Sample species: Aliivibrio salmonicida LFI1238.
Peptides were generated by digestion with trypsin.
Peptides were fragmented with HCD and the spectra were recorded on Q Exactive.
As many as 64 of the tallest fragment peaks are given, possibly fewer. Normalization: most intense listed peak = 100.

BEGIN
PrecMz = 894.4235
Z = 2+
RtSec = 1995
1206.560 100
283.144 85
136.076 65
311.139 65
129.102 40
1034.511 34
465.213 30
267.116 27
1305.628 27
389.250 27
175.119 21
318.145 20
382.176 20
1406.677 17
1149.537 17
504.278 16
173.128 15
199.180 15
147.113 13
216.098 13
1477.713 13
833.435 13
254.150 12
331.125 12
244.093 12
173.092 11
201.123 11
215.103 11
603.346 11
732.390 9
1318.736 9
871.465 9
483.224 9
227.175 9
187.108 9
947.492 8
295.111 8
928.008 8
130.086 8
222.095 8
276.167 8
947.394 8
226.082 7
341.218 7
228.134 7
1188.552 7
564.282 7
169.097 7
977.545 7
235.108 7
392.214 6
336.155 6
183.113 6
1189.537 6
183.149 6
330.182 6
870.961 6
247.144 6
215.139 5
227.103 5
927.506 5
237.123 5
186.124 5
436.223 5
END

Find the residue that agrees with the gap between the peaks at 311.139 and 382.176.
The match is alanine (A): gap 71.037, residue mass 71.037.

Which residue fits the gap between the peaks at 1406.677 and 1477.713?
Gap 71.036: alanine (A), residue mass 71.037.

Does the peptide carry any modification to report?
Modifications to report: none.

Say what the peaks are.
175.12	y1 +R
276.17	y2 +T
389.25	y3 +L
504.28	y4 +D
603.35	y5 +V
732.39	y6 +E
833.44	y7 +T
1034.51	y9 +SN
1149.54	y10 +D
1206.56	y11 +G
1305.63	y12 +V
1406.68	y13 +T
1477.71	y14 +A
311.14	b2 +FY
382.18	b3 +A
483.22	b4 +T
1188.55	y11-H2O
1189.54	y11-NH3
465.21	b4-H2O
564.28	b5-H2O
283.14	a2
173.09	int. AT
173.13	int. TV-CO
183.11	int. TV-H2O
187.11	int. VD-CO
201.12	int. TV
215.10	int. VD
215.14	int. LT
216.10	int. NT
235.11	int. YA
318.15	int. YAT-H2O
336.16	int. YAT
136.08	immonium Y

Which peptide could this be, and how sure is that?
FYATVGDSNTEVDLTR (prob. 99%)